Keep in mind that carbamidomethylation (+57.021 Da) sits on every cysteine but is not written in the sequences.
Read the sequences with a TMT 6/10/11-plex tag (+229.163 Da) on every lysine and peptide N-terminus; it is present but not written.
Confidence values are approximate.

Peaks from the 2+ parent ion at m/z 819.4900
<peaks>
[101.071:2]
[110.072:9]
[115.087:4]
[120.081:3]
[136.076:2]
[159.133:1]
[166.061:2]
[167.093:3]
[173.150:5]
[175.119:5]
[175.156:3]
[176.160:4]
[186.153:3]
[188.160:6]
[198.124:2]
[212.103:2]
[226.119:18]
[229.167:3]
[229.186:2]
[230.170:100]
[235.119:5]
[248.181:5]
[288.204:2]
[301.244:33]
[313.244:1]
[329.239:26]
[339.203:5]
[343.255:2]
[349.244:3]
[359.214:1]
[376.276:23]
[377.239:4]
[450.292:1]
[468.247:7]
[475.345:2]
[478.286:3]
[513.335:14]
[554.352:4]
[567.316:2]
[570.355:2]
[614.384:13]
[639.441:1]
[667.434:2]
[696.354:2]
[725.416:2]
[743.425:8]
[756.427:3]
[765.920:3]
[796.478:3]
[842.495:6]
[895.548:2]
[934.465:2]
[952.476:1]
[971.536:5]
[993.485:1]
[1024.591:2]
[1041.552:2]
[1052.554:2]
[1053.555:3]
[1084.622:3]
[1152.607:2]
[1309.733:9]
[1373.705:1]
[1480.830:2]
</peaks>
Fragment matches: 101.07 imm(Q), 110.07 imm(H), 198.12 int PQ-CO, 226.12 int PQ, 230.17 cleaved tag, 301.24 a_1+, 329.24 b_1+, 339.20 int PQI, 376.28 y_1+, 468.25 int PQIE, 513.34 y_2+, 554.35 b_3+, 567.32 int PQIEV, 614.38 y_3+, 639.44 a_4+, 667.43 b_4+, 696.35 int PQIEVE, 725.42 y_4-H2O+, 743.43 y_4+, 796.48 b_5+, 842.50 y_5+, 895.55 b_6+, 971.54 y_6+, 1024.59 b_7+, 1084.62 y_7+, 1309.73 y_9+
Best hit: VPQIEVETHK
Confidence: very strong
Next best: n/a
Chemical formula: C68[13C]8H126N16[15N]2O21
Error: +6.1 ppm
Backbone bonds with an ion: 8 of 9
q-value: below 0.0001
From protein: Cytoplasmic dynein 1 heavy chain 1 (Dync1h1, Q9JHU4)
Neutral mass: 1636.965 Da
Residues the ladder does not order: P2-Q3

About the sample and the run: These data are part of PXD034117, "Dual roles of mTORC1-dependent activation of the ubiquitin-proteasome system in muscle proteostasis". The specimen is from Mus musculus. Recorded for this sample: material: skeletal muscle. Digested with trypsin. Acquired on Q Exactive HF.